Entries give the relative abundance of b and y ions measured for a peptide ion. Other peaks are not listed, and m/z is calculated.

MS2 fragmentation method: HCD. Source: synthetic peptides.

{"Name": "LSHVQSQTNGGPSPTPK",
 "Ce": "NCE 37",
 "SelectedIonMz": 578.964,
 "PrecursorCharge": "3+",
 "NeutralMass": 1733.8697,
 "x": [147.113,201.123,221.637,244.166,283.158,313.679,326.674,338.182,342.190,345.213,390.704,437.251,441.227,442.266,498.249,526.760,529.298,565.309,626.351,652.341,683.372,740.394,780.400,854.437,881.448,955.484,1109.533],
 "RelativeIntensity": [0.150,0.060,0.010,1.000,0.060,0.300,0.090,0.690,0.020,0.090,0.020,0.430,0.040,0.420,0.020,0.040,0.290,0.390,0.710,0.190,0.300,0.700,0.120,0.290,0.060,0.140,0.010],
 "assignment": ["y1+","b2+","y4++","y2+","b5++","y6++","b6++","b3+","y7++","y3+","b7++","b4+","b8++","y4+","b9++","b10++","y5+","b5+","y6+","b6+","y7+","y8+","b7+","y9+","b8+","y10+","b11+"]}

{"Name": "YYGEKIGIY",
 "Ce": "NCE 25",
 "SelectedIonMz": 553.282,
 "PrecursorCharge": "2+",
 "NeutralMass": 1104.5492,
 "x": [182.081,295.165,327.134,384.155,465.271,471.750,513.198,593.366,722.408,754.377,779.430,811.398,924.483,942.493],
 "RelativeIntensity": [0.180,0.010,0.220,0.030,0.020,0.040,0.020,0.060,0.040,0.030,1.000,0.060,0.190,0.210],
 "assignment": ["y1+","y2+","b2+","b3+","y4+","y8++","b4+","y5+","y6+","b6+","y7+","b7+","b8+","y8+"]}

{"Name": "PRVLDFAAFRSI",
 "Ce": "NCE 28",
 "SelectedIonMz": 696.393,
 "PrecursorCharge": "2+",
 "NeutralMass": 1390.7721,
 "x": [132.102,219.134,254.161,353.230,435.745,466.314,522.303,581.341,587.330,593.341,630.846,647.867,664.378,799.446,811.446,870.483,926.473,1017.552,1039.557,1138.625],
 "RelativeIntensity": [0.020,0.050,0.150,0.020,0.020,0.050,0.020,1.000,0.290,0.030,0.090,0.040,0.070,0.030,0.850,0.080,0.080,0.050,0.040,0.140],
 "assignment": ["y1+","y2+","b2+","b3+","b8++","b4+","y4+","b5+","b10++","y5+","b11++","y11++","y6+","b7+","y7+","b8+","y8+","b9+","y9+","y10+"]}

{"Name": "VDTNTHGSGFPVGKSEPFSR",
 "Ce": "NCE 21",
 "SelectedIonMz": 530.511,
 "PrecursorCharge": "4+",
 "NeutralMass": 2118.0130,
 "x": [215.103,368.533,454.235,506.272,508.725,552.296,563.950,601.964,635.646,673.989,722.347,726.367,1016.443],
 "RelativeIntensity": [0.234,0.094,0.016,0.031,0.031,0.172,0.031,0.062,0.938,1.000,0.031,0.031,0.016],
 "assignment": ["b2+","y10+++","y8++","y4+","b10++","y10++","y16+++","y17+++","y18+++","y19+++","y6+","y14++","b10+"]}